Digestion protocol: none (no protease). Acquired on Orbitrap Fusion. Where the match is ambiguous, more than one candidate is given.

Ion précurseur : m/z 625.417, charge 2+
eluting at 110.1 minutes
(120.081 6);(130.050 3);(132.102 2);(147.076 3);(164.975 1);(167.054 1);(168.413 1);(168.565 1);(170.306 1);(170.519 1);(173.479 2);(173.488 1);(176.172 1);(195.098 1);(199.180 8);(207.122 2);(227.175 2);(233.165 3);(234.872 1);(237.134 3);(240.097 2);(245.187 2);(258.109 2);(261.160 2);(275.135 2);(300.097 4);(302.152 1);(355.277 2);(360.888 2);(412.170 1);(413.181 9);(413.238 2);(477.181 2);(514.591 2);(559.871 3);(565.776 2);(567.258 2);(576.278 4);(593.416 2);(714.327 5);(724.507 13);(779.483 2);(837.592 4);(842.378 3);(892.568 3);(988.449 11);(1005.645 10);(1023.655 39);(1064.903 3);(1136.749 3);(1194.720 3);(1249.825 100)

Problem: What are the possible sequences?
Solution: LLGELPRLLLL
Confidence: 0.99
Could also be: none found

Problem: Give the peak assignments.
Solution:
- 132.102: y1
- 245.187: y2
- 724.507: y6
- 837.592: y7
- 1023.655: y9
- 1136.749: y10
- 227.175: b2
- 413.238: b4
- 779.483: b7
- 892.568: b8
- 1005.645: b9
- 559.871: b10^2
- 199.180: a2
- 1249.825: parent
- 593.416: int. PRLLL